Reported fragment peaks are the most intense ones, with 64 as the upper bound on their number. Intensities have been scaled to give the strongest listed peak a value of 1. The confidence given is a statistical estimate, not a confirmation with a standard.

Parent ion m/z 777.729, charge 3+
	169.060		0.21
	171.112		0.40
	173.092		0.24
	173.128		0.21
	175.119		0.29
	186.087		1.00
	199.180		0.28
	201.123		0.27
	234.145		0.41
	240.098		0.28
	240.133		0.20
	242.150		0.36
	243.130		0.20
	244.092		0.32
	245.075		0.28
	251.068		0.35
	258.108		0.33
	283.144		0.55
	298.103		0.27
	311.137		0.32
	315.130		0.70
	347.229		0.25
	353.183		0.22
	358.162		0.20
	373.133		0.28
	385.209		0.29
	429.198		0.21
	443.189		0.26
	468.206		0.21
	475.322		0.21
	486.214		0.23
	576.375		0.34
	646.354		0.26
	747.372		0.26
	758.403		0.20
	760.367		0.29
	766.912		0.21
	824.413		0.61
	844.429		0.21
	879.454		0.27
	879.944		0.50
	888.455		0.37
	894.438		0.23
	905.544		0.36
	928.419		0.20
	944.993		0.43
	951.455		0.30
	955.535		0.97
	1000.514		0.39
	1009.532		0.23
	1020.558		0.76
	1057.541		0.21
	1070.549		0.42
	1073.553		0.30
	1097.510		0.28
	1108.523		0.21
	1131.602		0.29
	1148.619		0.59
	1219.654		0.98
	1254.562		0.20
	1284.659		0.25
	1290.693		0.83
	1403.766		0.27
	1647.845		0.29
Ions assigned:
b2: 186.087
y11: 1219.654
y12: 1290.693
y9: 1020.558
b3: 315.130
y10: 1148.619
y16-NH3^2: 879.944
y17^2: 944.993
y2: 234.145
y18-NH3^2: 1000.514
y16^2: 888.455
int. QL: 242.150
y5: 576.375
int. EQ: 258.108
int. QD: 244.092
y19^2: 1073.553
y10-NH3: 1131.602
int. ELAA: 385.209
y15: 1647.845
int. DE: 245.075
int. EQ-H2O: 240.098
int. QDE: 373.133
y16-H2O^2: 879.454
int. SI: 201.123
b3-NH3: 298.103
y13: 1403.766
b4: 443.189
y3: 347.229
b2-NH3: 169.060
int. SI-CO: 173.128
int. DELA: 429.198
y4: 475.322
y14^2: 766.912
int. DEL: 358.162
y14-NH3^2: 758.403
Candidates:
  NAEQLQDELAAQDESITKLSK 99%
Modified residues: none | Calculated monoisotopic mass: 2330.1601 Da | Cleavages seen: 15 of 20 | Residues the ladder does not order: N1-A2, D13-I16, S20-K21

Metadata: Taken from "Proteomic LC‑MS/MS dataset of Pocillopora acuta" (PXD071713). The biological source of the sample is Pocillopora acuta. Sample conditions: material: whole larvae (pool of 10); time: planula larva. Peptides were produced with trypsin as the protease. Note that the data were acquired on Q Exactive HF with HCD fragmentation.